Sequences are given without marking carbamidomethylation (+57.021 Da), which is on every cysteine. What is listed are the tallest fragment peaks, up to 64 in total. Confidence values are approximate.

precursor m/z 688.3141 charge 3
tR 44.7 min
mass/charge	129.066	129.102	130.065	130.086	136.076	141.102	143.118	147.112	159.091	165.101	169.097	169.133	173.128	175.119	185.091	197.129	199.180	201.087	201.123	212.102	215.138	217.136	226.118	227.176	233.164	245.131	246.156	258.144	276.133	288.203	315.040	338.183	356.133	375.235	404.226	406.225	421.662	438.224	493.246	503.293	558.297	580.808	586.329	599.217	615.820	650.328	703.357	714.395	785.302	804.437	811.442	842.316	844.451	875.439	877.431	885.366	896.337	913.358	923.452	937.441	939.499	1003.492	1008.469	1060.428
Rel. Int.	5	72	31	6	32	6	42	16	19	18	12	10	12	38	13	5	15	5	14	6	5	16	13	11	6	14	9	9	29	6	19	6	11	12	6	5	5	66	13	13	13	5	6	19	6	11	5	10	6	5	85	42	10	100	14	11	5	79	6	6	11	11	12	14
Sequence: HW(diox)NEWGAFQPQM(ox)QSLR (prob. 0.85); or other (prob. 0.15)
Modified residues: dioxidation on W2 and oxidation on M12
Elemental formula: C91H127N27O27S
Calculated mass: 2061.9115 Da
Precursor error: +4.3 ppm
Bonds covered: 12 of 15
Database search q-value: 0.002
Organism: Homo sapiens
Observed mass: 2061.920 Da
Stretches of unproven order: H1-W2, N3-E4, P10-Q11
Peak annotations:
* 129.066 = GA internal
* 159.091 = imm. W
* 173.128 = SL-28 internal
* 175.119 = y1
* 201.123 = SL internal
* 226.118 = QP internal
* 276.133 = FQ internal
* 288.203 = y2
* 356.133 = b2
* 375.235 = y3
* 406.225 = y7-64(2+)
* 421.662 = b6(2+)
* 438.224 = y7(2+)
* 493.246 = y8-18(2+)
* 503.293 = y4
* 586.329 = y5-64
* 599.217 = b4
* 650.328 = y5
* 785.302 = b5
* 811.442 = y7-64
* 842.316 = b6
* 875.439 = y7
* 885.366 = a7
* 896.337 = b7-17
* 913.358 = b7
* 939.499 = y8-64
* 1003.492 = y8
* 1060.428 = b8

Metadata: Derived from Homo sapiens. Recorded for this sample: material: lens fiber cells; extract: urea-insoluble fraction; lens region: cortex. Protease used: trypsin. Acquired on Q Exactive with HCD.